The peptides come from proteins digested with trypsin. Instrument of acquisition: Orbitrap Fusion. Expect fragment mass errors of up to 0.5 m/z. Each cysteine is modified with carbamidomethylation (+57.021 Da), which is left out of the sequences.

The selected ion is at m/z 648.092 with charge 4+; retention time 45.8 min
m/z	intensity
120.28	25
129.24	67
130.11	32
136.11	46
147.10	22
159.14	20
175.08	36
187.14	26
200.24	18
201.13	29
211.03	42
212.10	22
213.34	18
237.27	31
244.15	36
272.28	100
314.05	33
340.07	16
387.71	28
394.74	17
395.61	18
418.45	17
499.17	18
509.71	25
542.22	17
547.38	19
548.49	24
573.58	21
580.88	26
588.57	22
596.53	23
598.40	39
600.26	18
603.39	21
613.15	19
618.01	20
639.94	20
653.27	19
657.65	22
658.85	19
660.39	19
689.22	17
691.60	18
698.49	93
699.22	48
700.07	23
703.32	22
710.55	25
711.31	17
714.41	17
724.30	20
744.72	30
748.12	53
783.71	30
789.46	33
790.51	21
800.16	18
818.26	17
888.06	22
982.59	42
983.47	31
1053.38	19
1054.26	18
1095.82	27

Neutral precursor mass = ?
Using (m/z − 1.00728) × 4, the mass is 2588.339 Da.

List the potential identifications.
{"FSLHPLTGELVVTGHLDRESEPR": "very strong"}

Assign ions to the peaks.
y1 175.08 | y2 272.28 | y13++ 748.12 | y13+++ 499.17 | y19++ 1053.38 | b9 982.59 | b10++ 548.49 | b9 isotope 983.47

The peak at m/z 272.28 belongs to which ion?
The ion at m/z 272.28 is y2, corresponding to the last 2 residues (PR), charge 1+.

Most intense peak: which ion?
m/z: 272.28 | Ion: y2 | Description: the last 2 residues (PR), charge 1+